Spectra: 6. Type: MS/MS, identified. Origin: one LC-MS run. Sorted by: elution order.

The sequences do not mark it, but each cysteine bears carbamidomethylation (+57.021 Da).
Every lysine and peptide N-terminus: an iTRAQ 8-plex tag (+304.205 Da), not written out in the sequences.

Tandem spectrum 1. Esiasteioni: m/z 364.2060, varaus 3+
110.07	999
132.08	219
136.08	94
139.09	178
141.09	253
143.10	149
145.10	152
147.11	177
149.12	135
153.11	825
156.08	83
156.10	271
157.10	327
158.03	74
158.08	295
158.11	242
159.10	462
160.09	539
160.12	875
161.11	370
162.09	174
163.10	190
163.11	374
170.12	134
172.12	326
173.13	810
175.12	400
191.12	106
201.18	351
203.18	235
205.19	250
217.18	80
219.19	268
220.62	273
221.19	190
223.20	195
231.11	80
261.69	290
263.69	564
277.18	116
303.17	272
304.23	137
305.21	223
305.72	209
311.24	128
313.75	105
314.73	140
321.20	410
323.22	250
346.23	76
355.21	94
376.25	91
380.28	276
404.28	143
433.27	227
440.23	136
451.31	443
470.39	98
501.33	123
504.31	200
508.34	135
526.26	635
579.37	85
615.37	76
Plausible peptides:
#1 AGAFHGAR (near certain)
Mods: only the fixed ones | Monoisotopic mass: 1089.5986 Da | Measured neutral mass: 1089.596 Da
Marked peaks:
110.07 immonium H
175.12 y1
220.62 y4++
303.17 y3
376.25 b1
433.27 b2
440.23 y4
504.31 b3

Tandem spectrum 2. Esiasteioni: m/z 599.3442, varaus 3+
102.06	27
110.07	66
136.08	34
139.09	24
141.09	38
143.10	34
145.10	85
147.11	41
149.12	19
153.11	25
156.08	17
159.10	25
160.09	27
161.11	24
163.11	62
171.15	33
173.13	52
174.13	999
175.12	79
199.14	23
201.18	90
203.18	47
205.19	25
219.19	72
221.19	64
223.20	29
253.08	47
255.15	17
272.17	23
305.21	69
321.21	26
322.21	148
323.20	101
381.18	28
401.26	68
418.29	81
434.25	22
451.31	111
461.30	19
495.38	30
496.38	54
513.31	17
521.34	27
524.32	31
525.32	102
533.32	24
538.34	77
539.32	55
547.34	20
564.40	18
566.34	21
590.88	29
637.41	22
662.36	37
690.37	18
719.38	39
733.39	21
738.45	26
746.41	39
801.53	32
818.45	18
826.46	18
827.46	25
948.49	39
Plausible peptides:
#1 IEGDFEPKPR (very likely)
Mods: only the fixed ones | Monoisotopic mass: 1795.0090 Da | Measured neutral mass: 1795.011 Da
Marked peaks:
102.06 immonium E
175.12 y1
255.15 y2-NH3
272.17 y2
401.26 y4++
418.29 b1
539.32 y6++
547.34 b2
719.38 b4
801.53 y4

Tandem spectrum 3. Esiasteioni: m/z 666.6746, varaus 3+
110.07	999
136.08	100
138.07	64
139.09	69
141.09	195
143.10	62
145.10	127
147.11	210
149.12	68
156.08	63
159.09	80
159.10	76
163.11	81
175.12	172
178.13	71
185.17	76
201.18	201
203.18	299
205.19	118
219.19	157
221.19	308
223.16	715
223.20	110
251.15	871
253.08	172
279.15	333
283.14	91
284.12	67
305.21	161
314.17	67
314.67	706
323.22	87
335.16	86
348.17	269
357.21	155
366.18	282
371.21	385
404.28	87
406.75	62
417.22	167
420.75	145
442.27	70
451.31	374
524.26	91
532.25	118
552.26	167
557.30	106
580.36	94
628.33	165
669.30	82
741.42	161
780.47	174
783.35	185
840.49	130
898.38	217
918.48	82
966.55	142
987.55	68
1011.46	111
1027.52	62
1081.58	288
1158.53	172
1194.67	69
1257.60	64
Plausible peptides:
#1 HDALVFIDNHDNQR (near certain)
Mods: only the fixed ones | Monoisotopic mass: 1997.0022 Da | Measured neutral mass: 1997.002 Da
Marked peaks:
110.07 immonium H
175.12 y1
279.15 b2++
314.67 b3++
335.16 y5++
371.21 b4++
417.22 y3
420.75 b5++
442.27 b1
532.25 y4
557.30 b2
628.33 b3
669.30 y5
741.42 b4
783.35 y6
840.49 b5
898.38 y7
987.55 b6
1011.46 y8
1158.53 y9
1257.60 y10

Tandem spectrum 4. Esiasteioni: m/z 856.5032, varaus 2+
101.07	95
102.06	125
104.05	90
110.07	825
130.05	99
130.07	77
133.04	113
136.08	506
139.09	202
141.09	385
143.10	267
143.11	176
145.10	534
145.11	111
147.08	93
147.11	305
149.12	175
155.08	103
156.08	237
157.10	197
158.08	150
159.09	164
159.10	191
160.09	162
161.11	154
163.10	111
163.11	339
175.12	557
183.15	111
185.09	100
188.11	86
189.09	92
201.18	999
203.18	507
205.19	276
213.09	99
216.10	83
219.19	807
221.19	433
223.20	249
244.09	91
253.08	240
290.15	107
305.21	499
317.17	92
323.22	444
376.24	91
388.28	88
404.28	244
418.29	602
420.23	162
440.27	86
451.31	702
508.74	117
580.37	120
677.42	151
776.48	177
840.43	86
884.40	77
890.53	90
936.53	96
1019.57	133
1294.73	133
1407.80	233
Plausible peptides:
#1 LTSAVNEIEK (very likely)
Mods: only the fixed ones | Monoisotopic mass: 1710.9977 Da | Measured neutral mass: 1710.992 Da
Marked peaks:
102.06 immonium E
418.29 b1
451.31 y1
580.37 y2
677.42 b4
776.48 b5
890.53 b6
936.53 y5
1019.57 b7
1294.73 y9

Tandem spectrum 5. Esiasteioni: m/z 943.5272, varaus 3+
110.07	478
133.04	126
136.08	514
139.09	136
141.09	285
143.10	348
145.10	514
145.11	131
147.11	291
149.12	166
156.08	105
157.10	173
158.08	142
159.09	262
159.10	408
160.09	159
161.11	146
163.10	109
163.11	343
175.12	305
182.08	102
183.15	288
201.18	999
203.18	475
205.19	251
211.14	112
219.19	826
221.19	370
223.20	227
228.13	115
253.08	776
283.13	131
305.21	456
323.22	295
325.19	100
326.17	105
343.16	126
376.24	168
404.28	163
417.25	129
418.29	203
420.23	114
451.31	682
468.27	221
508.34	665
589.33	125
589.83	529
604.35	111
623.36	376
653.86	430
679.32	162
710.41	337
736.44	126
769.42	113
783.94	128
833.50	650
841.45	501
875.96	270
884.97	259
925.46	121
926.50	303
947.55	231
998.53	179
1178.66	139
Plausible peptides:
#1 YKYDQLFDSLNPIDGK (near certain)
Mods: only the fixed ones | Monoisotopic mass: 2827.5524 Da | Measured neutral mass: 2827.560 Da
Marked peaks:
136.08 immonium Y
325.19 int(LNP)
326.17 int(PID)
417.25 y5++
451.31 y1
468.27 b1
508.34 y2
589.83 b4++
623.36 y3
653.86 b5++
710.41 b6++
736.44 y4
783.94 b7++
833.50 y5
841.45 b8++
875.96 b9-H2O++
884.97 b9++
947.55 y6
998.53 b11++
1178.66 b4

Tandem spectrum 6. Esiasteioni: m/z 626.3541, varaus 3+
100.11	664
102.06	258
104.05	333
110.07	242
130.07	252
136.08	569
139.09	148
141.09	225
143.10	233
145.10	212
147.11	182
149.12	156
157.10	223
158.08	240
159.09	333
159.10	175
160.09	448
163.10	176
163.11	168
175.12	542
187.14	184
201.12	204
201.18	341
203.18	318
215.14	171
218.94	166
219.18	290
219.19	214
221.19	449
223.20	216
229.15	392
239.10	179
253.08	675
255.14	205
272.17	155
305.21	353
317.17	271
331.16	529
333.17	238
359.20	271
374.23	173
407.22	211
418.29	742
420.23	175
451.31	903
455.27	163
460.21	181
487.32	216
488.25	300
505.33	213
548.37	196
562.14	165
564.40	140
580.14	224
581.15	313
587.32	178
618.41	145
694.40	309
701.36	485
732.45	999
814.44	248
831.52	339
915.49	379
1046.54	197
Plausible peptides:
#1 ISLNVMTLNVESPR (near certain)
Mods: only the fixed ones | Monoisotopic mass: 1876.0395 Da | Measured neutral mass: 1876.040 Da
Marked peaks:
102.06 immonium E
104.05 immonium M
175.12 y1
255.14 y2-NH3
272.17 y2
359.20 y3
418.29 b1
487.32 b2-H2O
488.25 y4
505.33 b2
587.32 y5
618.41 b3
701.36 y6
732.45 b4
814.44 y7
831.52 b5
915.49 y8
1046.54 y9

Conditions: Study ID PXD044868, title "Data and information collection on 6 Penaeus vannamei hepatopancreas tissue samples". Sampled organism(s): Penaeus vannamei. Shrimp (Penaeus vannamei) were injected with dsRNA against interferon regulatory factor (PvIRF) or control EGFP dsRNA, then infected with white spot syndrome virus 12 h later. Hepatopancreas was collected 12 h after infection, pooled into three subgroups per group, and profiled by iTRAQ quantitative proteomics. Hepatopancreas protein extraction, iTRAQ labelling of pooled subgroups (3 per group), LC-MS/MS on a Q Exactive HF. The sample: material: hepatopancreas; treatment: white spot syndrome virus infection; time: 12 h post infection. The digestion used trypsin. The data come from Q Exactive HF.